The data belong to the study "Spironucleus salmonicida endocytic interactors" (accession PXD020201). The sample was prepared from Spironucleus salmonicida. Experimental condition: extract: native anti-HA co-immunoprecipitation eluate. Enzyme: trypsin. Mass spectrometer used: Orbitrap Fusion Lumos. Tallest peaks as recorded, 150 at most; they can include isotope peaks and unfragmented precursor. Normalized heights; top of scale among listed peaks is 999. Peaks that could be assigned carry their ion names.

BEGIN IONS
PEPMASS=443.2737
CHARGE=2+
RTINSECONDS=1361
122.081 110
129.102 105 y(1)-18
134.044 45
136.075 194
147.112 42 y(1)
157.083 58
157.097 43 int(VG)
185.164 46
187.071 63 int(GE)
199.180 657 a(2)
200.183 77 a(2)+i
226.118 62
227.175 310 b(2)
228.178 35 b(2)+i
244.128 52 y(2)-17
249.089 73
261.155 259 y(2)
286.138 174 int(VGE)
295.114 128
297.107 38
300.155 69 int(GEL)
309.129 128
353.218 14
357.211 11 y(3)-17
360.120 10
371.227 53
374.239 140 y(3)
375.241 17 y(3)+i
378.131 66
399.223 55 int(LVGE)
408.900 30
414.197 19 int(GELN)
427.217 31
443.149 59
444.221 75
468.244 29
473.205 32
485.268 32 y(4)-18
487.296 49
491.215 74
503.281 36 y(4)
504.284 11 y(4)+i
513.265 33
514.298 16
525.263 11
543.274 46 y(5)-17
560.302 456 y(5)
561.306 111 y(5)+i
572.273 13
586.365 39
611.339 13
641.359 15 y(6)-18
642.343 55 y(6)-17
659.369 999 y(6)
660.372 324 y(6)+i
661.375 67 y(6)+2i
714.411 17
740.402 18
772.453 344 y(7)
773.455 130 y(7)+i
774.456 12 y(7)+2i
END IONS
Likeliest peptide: ILVGELNK 99%
Mods: none | Monoisotopic mass: 884.5331 Da | Mass error: -0.3 ppm | Intensity explained: 75% | Bond coverage: 7 of 7 | Protein match: Dynein heavy chain (SS50377_15593, V6LJN2) | Organism: Spironucleus salmonicida